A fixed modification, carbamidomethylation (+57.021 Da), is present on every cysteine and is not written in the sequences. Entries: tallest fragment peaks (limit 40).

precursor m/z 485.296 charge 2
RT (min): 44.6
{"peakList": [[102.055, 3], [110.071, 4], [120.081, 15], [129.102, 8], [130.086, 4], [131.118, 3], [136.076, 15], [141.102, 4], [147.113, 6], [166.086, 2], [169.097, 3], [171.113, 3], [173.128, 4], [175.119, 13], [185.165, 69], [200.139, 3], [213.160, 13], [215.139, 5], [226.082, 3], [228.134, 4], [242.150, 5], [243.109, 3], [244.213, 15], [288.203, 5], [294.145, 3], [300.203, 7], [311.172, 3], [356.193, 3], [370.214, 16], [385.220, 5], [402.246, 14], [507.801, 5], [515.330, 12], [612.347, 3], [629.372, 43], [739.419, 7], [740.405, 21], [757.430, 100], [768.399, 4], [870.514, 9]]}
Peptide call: VIQNINLR - secure, 99%
Modifications: none; Monoisotopic mass: 968.5767 Da; Intensity explained: 70%; Cleavages seen: 7 of 7; Source protein: BRO1 domain-containing protein (EHI_167710, C4M7Z2); Location: 364-371; Observed mass: 968.577 Da; Order taken from the database: none
Fragment matches:
y1	175.119
a2	185.165
internal NI-CO	200.139
b2	213.160
internal NI	228.134
internal IQ	242.150
internal QN	243.109
y2	288.203
internal IQN	356.193
y3-NH3	385.220
y3	402.246
y4	515.330
y5-NH3	612.347
y5	629.372
y6-NH3	740.405
y6	757.430
y7	870.514

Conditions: Sample source (organism): Entamoeba histolytica HM-1:IMSS. The sample: strain: HM-1:IMSS; material: trophozoites; genotype: empty vector (pEhEx-HA mock); treatment: DSP crosslinking; medium: BIS medium; extract: anti-HA co-immunoprecipitation eluate. Digestion: trypsin. The experiment used Orbitrap Fusion Lumos as its mass spectrometer.